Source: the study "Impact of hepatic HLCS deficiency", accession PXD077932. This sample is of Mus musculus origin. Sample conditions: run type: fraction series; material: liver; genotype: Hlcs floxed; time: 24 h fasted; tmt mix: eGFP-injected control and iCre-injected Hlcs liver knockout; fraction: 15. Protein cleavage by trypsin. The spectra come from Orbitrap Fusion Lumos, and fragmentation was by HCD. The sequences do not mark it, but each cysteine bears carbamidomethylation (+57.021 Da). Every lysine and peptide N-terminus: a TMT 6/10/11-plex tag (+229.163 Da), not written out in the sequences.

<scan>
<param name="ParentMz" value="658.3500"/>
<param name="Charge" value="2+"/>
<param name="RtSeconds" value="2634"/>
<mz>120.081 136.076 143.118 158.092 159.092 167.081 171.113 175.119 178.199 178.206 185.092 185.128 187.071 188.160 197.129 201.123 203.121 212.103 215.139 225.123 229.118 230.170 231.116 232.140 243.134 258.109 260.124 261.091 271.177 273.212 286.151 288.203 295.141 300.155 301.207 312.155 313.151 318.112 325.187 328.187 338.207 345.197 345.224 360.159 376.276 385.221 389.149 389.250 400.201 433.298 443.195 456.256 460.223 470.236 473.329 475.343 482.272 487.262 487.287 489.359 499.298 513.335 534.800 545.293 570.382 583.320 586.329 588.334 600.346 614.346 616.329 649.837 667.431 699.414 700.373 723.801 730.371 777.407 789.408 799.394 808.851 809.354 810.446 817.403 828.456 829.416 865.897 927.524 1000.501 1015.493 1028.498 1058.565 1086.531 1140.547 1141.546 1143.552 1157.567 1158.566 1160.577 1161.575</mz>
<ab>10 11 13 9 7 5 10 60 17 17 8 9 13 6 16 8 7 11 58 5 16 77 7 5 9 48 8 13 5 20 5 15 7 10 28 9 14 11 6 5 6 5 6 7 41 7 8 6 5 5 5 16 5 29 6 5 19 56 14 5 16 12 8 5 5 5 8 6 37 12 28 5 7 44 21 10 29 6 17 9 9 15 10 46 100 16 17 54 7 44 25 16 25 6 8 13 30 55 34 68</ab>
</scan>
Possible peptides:
#1 AWENSPNLR	99%
Share of listed intensity explained: 31%
Order not shown by the fragments: P6-N7
Fragment annotation:
y1: 175.119
y2: 288.203
y4: 499.298
y5: 586.329
y6: 700.373
y7: 829.416
y8: 1015.493
b1: 301.207
b2: 487.287
b3: 616.329
b4: 730.371
b5: 817.403
b7: 1028.498
y1-NH3: 158.092
y2-NH3: 271.177
y3-NH3: 385.221
y4-NH3: 482.272
b5-H2O: 799.394
a1: 273.212
a3: 588.334
a5: 789.408
a7: 1000.501
prec-NH3^2: 649.837
internal PNL: 325.187
immonium W: 159.092
whole tag: 230.170